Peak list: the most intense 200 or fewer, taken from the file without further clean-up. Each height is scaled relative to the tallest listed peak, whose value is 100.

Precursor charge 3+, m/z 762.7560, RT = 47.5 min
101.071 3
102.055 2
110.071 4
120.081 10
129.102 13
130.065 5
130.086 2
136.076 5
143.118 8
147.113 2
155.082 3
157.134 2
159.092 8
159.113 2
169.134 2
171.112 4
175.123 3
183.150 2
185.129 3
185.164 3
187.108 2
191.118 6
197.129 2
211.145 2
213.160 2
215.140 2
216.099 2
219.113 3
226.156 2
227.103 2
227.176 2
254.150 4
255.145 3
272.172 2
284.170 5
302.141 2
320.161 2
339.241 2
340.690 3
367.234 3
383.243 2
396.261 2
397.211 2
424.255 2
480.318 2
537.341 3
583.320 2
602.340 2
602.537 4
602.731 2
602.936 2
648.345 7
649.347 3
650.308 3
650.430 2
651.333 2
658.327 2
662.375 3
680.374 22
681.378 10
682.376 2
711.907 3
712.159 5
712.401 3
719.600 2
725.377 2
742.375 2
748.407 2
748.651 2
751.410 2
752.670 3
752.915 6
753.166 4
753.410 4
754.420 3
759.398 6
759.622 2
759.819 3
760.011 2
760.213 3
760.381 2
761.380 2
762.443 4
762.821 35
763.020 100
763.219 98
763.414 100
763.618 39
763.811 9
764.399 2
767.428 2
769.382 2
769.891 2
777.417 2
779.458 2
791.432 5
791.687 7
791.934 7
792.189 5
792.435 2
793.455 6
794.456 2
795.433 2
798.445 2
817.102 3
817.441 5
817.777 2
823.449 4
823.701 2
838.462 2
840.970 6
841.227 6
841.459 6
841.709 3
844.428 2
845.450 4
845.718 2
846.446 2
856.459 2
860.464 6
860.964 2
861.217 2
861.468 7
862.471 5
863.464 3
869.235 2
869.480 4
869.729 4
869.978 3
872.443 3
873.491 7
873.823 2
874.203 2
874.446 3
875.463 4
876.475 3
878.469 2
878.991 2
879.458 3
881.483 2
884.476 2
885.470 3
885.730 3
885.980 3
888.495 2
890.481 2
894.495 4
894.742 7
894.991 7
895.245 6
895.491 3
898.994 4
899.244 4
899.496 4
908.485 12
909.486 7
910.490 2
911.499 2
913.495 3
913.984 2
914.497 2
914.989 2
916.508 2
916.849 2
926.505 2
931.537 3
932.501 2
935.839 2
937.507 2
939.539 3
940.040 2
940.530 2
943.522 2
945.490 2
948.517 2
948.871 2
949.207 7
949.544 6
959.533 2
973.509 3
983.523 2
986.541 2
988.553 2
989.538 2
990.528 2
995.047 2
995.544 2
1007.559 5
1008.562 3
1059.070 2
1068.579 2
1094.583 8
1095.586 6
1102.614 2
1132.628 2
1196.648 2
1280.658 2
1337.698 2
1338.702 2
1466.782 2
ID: GLGPVLIVAEGWSVDLPAEVHK - 99%
PTMs: none
From protein: L-fucose isomerase (fucI, B2UN39)
Organism: Akkermansia muciniphila
Observed mass: 2285.246 Da
Order not fixed by the main ion series: G1-L2, G3-V5, A9-E10, A18-E19
Annotation:
102.055 imm. E
110.071 imm. H
129.102 y(1)-H2O
130.086 y(1)-NH3
143.118 a(2)
147.113 y(1)
159.092 imm. W
171.112 b(2)
254.150 GPV internal
284.170 y(2)
340.690 y(6)^2
367.234 LGPV internal
383.243 y(3)
396.261 a(5)
397.211 DLPA internal
424.255 b(5)
537.341 b(6)
583.320 y(5)
650.430 b(7)
680.374 y(6)
681.378 y(6) 13C
682.376 y(6) 13C2
760.381 y(14)-H2O^2
769.382 y(14)^2
769.891 y(14)^2 13C
793.455 y(7)
794.456 y(7) 13C
875.463 y(16)^2
890.481 y(8)-H2O
908.485 y(8)
909.486 y(8) 13C
910.490 y(8) 13C2
911.499 y(8) 13C3
989.538 y(9)-H2O
990.528 y(9)-NH3
1007.559 y(9)
1008.562 y(9) 13C
1094.583 y(10)
1095.586 y(10) 13C
1280.658 y(11)
1337.698 y(12)
1338.702 y(12) 13C

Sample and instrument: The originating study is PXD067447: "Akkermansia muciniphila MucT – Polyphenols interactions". Source species: Akkermansia muciniphila ATCC BAA-835. Experimental condition: strain: MucT (ATCC BAA-835); material: cells; medium: basal medium; treatment: vehicle control; time: 12 h. enzyme=trypsin. The peptide ions were fragmented by HCD; the mass spectrometer was Orbitrap Exploris 480.